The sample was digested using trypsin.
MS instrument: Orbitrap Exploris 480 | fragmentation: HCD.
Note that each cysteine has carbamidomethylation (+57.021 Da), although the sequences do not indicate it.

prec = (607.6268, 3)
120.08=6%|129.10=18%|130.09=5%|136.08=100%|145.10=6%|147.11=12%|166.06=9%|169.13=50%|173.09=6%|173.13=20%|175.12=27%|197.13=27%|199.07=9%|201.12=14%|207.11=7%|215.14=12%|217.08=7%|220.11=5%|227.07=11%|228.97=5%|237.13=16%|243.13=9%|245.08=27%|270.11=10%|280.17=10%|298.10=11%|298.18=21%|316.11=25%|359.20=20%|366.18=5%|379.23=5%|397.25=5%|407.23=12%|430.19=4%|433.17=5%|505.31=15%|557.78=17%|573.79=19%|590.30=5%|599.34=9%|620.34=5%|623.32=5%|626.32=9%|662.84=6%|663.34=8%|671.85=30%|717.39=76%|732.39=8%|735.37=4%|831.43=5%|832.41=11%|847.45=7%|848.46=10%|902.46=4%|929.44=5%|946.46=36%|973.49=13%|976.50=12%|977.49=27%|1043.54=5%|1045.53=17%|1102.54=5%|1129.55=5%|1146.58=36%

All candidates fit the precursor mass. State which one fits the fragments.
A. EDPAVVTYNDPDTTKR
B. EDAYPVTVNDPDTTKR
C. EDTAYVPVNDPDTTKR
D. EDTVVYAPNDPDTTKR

B, which is EDAYPVTVNDPDTTKR. Totals of matched b and y ions: 8 for A, 14 for B, 9 for C and 9 for D.

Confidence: 99%
Identified fragments: 175.12: y1; 505.31: y4; 620.34: y5; 717.39: y6; 359.20: y6++; 832.41: y7; 946.46: y8; 1045.53: y9; 1146.58: y10; 573.79: y10++; 623.32: y11++; 671.85: y12++; 245.08: b2; 316.11: b3; 929.44: y8-NH3; 1129.55: y10-NH3; 662.84: y12-H2O++; 663.34: y12-NH3++; 227.07: b2-H2O; 298.10: b3-H2O; 217.08: a2; 169.13: internal PV-CO; 173.13: internal VT-CO; 197.13: internal PV; 201.12: internal VT; 280.17: internal PVT-H2O; 298.18: internal PVT; 397.25: internal PVTV; 430.19: internal TVND; 626.32: internal PVTVND; 136.08: imm. Y